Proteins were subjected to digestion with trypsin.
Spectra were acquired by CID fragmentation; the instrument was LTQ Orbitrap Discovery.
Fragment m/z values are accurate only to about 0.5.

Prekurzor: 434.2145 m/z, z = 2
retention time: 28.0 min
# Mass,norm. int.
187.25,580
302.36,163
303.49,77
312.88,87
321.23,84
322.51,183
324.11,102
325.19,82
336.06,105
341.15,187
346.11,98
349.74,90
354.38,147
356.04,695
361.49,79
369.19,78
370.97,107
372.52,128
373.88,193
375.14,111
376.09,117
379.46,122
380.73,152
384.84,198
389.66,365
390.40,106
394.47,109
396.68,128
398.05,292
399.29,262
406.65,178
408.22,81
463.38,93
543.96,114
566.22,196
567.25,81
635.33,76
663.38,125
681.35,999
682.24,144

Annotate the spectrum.
302.36: y3; 681.35: y6; 384.84: y7(2+); 324.11: b3; 566.22: b5; 389.66: b7(2+); 187.25: y2 or b2; 341.15: y6(2+) or b6(2+); 663.38: b6-H2O or y6-H2O; 567.25: b5 13C; 682.24: y6 13C

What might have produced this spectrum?
VSHIEDPA
Assignment confidence: almost certain
Competing matches: none found